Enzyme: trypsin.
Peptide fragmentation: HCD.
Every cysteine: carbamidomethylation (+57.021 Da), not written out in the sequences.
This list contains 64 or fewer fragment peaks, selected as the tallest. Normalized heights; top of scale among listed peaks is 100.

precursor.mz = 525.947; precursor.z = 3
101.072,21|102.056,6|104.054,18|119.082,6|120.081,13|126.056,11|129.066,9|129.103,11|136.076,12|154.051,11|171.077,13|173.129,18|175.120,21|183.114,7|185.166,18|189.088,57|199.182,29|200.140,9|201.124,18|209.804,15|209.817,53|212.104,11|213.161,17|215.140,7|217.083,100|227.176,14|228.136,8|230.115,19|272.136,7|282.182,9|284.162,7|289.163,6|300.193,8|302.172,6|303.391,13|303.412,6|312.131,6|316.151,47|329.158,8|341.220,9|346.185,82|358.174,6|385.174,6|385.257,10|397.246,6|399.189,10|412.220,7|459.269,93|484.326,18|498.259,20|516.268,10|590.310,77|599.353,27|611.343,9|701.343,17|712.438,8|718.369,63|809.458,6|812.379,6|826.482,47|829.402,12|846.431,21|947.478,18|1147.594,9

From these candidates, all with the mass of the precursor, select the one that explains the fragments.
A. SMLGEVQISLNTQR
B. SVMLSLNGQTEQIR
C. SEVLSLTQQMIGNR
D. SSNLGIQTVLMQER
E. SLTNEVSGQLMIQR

SEVLSLTQQMIGNR (C). Matched ions (b and y): 1 for A, 1 for B, 12 for C, 1 for D and 3 for E.

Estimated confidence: 99%
Ions assigned: 101.072 Imm-Q | 102.056 Imm-E | 104.054 Imm-M | 173.129 int. LS-CO | 175.120 y1 | 183.114 int. LS-H2O | 185.166 int. VL-CO | 189.088 a2 | 201.124 int. LS | 212.104 int. TQ-H2O | 213.161 int. VL | 215.140 int. LT | 217.083 b2 | 230.115 int. TQ | 272.136 y2-NH3 | 282.182 int. VLS-H2O | 284.162 int. SLT-H2O | 289.163 y2 | 300.193 int. VLS | 302.172 int. SLT | 316.151 b3 | 329.158 y3-NH3 | 346.185 y3 | 358.174 int. TQQ | 459.269 y4 | 498.259 b5-H2O | 516.268 b5 | 590.310 y5 | 611.343 b6-H2O | 701.343 y6-NH3 | 718.369 y6 | 829.402 y7-NH3 | 846.431 y7 | 947.478 y8 | 1147.594 y10
Likely interfering peptide: LLNIDVPLR (2+), giving 227.176 b2 | 341.220 b3 | 385.257 y3 | 484.326 y4 | 599.353 y5 | 712.438 y6 | 826.482 y7